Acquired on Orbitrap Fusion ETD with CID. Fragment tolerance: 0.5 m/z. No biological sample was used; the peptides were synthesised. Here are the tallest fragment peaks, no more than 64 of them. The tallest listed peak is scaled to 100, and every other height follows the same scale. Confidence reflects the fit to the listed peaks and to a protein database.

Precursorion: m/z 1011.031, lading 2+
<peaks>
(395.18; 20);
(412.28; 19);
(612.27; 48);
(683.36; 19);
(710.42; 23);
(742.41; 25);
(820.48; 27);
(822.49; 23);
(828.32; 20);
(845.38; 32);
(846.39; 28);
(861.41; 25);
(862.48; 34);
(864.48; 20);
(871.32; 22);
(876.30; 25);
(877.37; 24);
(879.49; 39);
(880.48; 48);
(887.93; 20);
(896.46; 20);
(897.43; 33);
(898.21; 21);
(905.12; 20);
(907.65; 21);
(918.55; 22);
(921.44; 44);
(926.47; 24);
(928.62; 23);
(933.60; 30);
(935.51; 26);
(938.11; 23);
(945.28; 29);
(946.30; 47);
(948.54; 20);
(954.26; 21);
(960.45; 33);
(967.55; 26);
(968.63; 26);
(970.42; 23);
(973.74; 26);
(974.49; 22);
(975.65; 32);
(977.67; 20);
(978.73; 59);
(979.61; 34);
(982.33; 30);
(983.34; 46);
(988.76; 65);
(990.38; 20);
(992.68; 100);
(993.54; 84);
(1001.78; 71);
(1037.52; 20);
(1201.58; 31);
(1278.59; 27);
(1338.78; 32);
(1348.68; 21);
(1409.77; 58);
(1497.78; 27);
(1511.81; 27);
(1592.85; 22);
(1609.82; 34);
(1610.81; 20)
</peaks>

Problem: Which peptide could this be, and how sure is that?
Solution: SPLIVYFLQNYASLQQH 0.99

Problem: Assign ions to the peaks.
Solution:
1001.78  precursor-H2O²⁺
1409.77  b12
612.27  y5
862.48  y14²⁺
1609.82  b14
960.45  y8
1338.78  b11
1201.58  y10
933.60  b8
846.39  y7
820.48  b7
1511.81  y12
967.55  y16²⁺
1592.85  b14-NH3
1348.68  y11
828.32  y7-H2O
1610.81  y13
395.18  y3-NH3
412.28  y3
683.36  y6

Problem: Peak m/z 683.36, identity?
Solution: m/z 683.36: y6, the last 6 residues (ASLQQH), charge 1+.

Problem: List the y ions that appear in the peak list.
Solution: y3, y5, y6, y7, y8, y10, y11, y12, y13, y14 and y16.

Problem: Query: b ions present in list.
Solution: b7, b8, b11, b12 and b14.